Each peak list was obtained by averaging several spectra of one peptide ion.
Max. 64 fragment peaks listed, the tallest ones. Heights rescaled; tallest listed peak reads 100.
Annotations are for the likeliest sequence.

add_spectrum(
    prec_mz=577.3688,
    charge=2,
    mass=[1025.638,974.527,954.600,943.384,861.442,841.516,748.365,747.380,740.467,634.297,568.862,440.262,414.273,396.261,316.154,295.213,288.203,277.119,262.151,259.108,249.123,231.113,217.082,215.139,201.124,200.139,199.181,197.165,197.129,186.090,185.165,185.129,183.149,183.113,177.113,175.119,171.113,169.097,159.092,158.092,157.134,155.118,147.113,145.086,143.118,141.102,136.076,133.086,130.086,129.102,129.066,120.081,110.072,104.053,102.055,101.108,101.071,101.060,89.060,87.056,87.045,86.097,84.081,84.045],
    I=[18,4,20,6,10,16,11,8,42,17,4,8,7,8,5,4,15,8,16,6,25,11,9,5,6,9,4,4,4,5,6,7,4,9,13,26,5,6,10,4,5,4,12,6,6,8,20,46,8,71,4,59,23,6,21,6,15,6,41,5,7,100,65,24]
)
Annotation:
mz,ion
84.045,immonium E-H2O
84.081,immonium K-NH3
86.097,immonium L/I
101.108,a1
102.055,immonium E
158.092,y1-NH3
175.119,y1
183.113,b2-NH3
200.139,b2
288.203,y2
295.213,b3-H2O
396.261,b4-H2O
414.273,b4
568.862,parent-NH3^2
740.467,y6
841.516,y7
954.600,y8
1025.638,y9
Putative peptide: KALTPLLEIR 0.99
Mods: none | Elemental formula: C53H96N14O14 | From protein: Putrescine transport ATP-binding protein PotG (potG, P31134)

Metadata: The biological source of the sample is Escherichia coli. These are HCD spectra.